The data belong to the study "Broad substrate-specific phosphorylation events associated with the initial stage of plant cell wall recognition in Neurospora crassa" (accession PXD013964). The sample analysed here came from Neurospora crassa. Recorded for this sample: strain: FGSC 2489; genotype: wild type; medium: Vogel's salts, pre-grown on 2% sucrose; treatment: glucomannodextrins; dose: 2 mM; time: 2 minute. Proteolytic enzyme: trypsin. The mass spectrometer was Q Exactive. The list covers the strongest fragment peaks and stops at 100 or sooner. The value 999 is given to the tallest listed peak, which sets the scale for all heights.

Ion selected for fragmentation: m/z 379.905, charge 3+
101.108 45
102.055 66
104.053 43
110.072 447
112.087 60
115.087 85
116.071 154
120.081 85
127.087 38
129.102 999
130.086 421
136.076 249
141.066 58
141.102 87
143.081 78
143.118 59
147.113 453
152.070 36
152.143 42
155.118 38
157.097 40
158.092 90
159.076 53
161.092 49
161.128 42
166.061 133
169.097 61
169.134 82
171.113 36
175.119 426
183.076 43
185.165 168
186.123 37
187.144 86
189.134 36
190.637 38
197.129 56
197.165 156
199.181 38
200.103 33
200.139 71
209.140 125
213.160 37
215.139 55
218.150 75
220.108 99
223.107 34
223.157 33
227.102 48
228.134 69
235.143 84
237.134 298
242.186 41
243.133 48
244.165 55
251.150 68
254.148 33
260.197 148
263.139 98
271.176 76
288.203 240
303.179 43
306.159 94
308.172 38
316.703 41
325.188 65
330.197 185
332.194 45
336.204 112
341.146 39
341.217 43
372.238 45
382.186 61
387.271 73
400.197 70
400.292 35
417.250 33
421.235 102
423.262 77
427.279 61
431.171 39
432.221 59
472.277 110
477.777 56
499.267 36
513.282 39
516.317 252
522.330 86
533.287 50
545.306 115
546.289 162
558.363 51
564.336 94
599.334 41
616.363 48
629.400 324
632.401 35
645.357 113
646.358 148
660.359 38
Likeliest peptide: KKPAPENLLK
ID confidence: 99%
Mods: none
Explained intensity: 24%
Bonds covered: 6 of 9
From protein: Uncharacterized protein (NCU00372, Q7RYT7)
Neutral mass: 1136.693 Da
Peak annotations:
101.108,a1
102.055,E immonium
129.102,b2++
130.086,y1-NH3
147.113,y1
187.144,y3++
242.186,y2-H2O
244.165,y4++
260.197,y2
341.146,internal PEN
341.217,internal NLL
599.334,y5-NH3
616.363,y5